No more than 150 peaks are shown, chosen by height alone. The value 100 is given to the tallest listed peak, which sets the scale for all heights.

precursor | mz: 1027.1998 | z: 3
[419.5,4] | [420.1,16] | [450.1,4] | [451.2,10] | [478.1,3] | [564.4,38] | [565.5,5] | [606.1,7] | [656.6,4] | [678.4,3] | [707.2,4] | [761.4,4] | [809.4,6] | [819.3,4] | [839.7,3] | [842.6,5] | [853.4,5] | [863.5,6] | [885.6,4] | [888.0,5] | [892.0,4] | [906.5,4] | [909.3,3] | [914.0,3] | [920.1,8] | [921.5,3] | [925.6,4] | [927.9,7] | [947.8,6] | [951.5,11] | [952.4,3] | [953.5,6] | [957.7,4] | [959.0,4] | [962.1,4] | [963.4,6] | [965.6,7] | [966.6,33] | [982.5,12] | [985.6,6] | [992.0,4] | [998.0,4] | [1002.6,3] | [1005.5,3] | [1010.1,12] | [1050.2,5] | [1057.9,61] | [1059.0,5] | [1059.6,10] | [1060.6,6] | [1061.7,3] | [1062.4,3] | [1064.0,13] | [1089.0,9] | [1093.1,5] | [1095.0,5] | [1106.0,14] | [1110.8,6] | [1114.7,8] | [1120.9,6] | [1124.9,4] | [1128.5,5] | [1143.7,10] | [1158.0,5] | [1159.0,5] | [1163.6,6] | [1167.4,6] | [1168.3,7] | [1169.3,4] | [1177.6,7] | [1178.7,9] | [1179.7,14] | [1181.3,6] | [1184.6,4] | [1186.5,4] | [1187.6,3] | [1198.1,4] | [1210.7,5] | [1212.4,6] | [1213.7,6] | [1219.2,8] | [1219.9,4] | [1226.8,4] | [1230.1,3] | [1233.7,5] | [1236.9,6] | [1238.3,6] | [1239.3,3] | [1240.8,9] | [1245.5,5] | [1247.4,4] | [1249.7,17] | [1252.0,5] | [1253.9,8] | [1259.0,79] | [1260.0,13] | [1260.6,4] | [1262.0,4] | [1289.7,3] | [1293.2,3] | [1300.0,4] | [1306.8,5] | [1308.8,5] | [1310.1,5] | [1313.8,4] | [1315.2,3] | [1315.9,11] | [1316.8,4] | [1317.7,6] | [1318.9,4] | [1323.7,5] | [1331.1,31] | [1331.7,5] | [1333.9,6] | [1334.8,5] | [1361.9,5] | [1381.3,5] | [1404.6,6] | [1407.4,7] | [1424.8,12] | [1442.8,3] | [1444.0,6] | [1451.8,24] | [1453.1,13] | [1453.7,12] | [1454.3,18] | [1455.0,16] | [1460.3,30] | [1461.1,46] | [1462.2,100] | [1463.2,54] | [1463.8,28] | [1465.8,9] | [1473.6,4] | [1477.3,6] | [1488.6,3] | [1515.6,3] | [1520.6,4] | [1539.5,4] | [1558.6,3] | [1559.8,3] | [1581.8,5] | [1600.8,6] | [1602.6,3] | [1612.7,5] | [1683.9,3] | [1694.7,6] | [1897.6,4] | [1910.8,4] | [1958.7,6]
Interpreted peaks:
- 451.2: y(1) +K[TMTpro]
- 564.4: y(2) +I
- 853.4: y(5) +SSD
- 966.6: y(6) +L
- 1178.7: y(8) +PD
- 1463.8: y(10) +RE
- 1683.9: y(12) +YG
- 1331.1: y(21)^2
- 420.1: b(1) +[TMTpro]-D
- 982.5: b(6)
- 1559.8: b(11)
- 951.5: b(14)^2 +GRE
- 1057.9: b(16)^2 +PD
- 1259.0: b(20)^2
- 1249.7: b(20)-H2O^2
- 565.5: y(2) M+1
Match: [TMTpro]-DGETFQLMGLYGREPDLSSDIK[TMTpro], 0.99
PTMs: a TMTpro tag on the N-terminus and a TMTpro tag on K22 | Molecular formula: C123[13C]14H217N29[15N]4O44S | Precursor error: -1.7 ppm | Explained intensity: 27% | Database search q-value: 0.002 | Precursor neutral mass: 3078.578 Da

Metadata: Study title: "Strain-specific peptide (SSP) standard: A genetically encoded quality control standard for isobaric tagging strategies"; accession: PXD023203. The sample analysed here came from Mus musculus. Sample details: material: liver; mixed channels: liver from 8 mouse strains (129S1/SvImJ, A/J, C57BL/6J, CAST/EiJ, NOD/ShiLtJ, NZO/HlLtJ, PWK/PhJ, WSB/EiJ). Digestion enzyme: trypsin. MS2 spectra: CID, acquired on Orbitrap Eclipse. Fragment masses are of low resolution, good to about 0.5 m/z.